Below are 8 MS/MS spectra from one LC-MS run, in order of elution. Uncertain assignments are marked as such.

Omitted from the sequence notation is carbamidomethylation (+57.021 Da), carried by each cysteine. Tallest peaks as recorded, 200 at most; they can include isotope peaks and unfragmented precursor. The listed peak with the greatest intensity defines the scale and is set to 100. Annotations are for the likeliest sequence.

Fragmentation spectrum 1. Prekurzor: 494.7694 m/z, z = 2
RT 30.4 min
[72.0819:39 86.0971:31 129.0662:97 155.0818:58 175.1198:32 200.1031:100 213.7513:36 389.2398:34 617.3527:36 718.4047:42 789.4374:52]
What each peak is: 389.24 -> y3 +ELK | 617.35 -> y5 +EV | 718.40 -> y6 +T | 789.44 -> y7 +A | 129.07 -> b2 +AG | 200.10 -> b3 +A | 72.08 -> V immonium | 86.10 -> L/I immonium
Matches: {"AGAATEVELK": 0.99}
Modified residues: none | Error: +0.6 ppm | Share of listed intensity explained: 77%

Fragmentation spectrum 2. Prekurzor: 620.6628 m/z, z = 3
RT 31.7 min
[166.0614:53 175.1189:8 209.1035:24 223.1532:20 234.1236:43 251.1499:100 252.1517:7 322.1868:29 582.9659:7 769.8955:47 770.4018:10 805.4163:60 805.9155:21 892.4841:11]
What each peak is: 175.12 -> y1 +R | 892.48 -> y8 | 769.90 -> y15++ | 805.42 -> y16++ +A | 582.97 -> y17+++ +H | 251.15 -> b2 +IH | 322.19 -> b3 +A | 223.15 -> a2 | 209.10 -> int. HA | 252.15 -> b2 isotope | 770.40 -> y15++ isotope | 805.92 -> y16++ isotope
Matches: {"IHASSGTTGRPTVVGYTR": 0.60}

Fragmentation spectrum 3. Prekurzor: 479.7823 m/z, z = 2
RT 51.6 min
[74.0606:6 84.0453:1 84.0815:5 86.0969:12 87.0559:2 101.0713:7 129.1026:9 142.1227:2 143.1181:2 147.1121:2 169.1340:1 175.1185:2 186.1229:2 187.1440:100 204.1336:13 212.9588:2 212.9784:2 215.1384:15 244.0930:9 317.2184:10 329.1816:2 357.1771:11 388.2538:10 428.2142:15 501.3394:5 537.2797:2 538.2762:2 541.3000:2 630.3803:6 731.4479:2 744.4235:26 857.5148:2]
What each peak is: 147.11 -> y1 +K | 204.13 -> y2 +G | 317.22 -> y3 +I | 388.25 -> y4 +A | 501.34 -> y5 +L | 630.38 -> y6 +E | 744.42 -> y7 +N | 857.51 -> y8 +L | 215.14 -> b2 +TL | 329.18 -> b3 +N | 129.10 -> y1-H2O | 186.12 -> y2-H2O | 74.06 -> a1 | 187.14 -> a2 | 244.09 -> int. NE | 357.18 -> int. LNE | 428.21 -> int. NELA | 84.05 -> E-H2O immonium | 84.08 -> K-NH3 immonium | 86.10 -> L/I immonium | 87.06 -> N immonium
Matches: {"TLNELAIGK": 0.99}
Modified residues: none | Error: +0.6 ppm | Share of listed intensity explained: 91%

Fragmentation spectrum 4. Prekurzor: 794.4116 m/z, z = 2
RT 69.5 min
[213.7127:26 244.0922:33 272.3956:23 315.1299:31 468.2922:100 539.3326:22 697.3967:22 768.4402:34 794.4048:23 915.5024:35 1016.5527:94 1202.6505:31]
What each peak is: 468.29 -> y4 | 539.33 -> y5 +A | 697.40 -> y7 +SA | 768.44 -> y8 +A | 915.50 -> y9 +F | 1016.55 -> y10 +T | 1202.65 -> y12 +SV | 244.09 -> b3 +DAG | 315.13 -> b4 +A | 794.40 -> precursor++
Matches: {"DAGAASVTFASAAPPVR": 0.99}
Modified residues: none | Error: +2.1 ppm | Share of listed intensity explained: 90%

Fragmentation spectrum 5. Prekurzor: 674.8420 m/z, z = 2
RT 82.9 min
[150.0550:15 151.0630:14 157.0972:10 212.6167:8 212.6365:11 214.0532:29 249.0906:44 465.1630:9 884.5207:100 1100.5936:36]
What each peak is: 884.52 -> y8 | 1100.59 -> y10 +TD | 249.09 -> b2 +TM[+15.9949] | 465.16 -> b4 +TD
Matches: {"TM[+15.9949]TDPVADLLTR": 0.60}

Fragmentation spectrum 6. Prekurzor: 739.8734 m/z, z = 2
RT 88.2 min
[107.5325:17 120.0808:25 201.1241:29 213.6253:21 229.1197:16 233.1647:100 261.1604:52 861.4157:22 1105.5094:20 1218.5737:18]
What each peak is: 861.42 -> y9 | 1105.51 -> y11 +DE | 1218.57 -> y12 +L | 261.16 -> b2 +LF | 233.16 -> a2 | 201.12 -> int. LD-CO | 229.12 -> int. LD | 120.08 -> F immonium
Matches: {"LFLDESAAAALDDK": 0.60}

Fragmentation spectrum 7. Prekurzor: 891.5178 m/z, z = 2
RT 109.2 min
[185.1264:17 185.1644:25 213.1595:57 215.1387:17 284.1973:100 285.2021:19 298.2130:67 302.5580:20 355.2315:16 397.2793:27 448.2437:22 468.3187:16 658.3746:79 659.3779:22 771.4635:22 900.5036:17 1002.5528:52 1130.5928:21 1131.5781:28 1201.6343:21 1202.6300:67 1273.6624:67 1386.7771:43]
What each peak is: 448.24 -> y4 | 658.37 -> y6 +PI | 771.46 -> y7 +L | 900.50 -> y8 +E | 1130.59 -> y10 +ET | 1201.63 -> y11 +A | 213.16 -> b2 +VI | 284.20 -> b3 +A | 397.28 -> b4 +L | 185.16 -> a2 | 185.13 -> int. IA | 215.14 -> int. IT | 298.21 -> int. IAL | 285.20 -> b3 isotope | 659.38 -> y6 isotope
Matches: {"VIALLAAETELPITEAK": 0.98}
Modified residues: none | Error: +1.4 ppm | Share of listed intensity explained: 63%

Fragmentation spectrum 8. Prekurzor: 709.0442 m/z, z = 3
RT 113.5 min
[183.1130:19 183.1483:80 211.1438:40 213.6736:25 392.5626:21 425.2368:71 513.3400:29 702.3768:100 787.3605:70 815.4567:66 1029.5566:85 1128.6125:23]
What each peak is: 702.38 -> y7 | 815.46 -> y8 +I | 1029.56 -> y10 +DV | 1128.61 -> y11 +V | 787.36 -> b8 | 183.15 -> int. PL-CO | 211.14 -> int. PL | 425.24 -> int. PLVD
Matches: {"QVDASTGQPLVDVILDQAGAK": 0.90}
Modified residues: none | Error: +2.1 ppm | Share of listed intensity explained: 85%

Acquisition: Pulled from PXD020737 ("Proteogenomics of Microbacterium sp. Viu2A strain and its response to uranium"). This sample is of Microbacterium sp. origin. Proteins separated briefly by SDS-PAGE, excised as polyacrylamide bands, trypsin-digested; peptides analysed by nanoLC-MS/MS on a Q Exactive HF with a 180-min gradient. Sample conditions: strain: Viu2A. Digestion: trypsin. Instrument for these spectra: Q Exactive HF.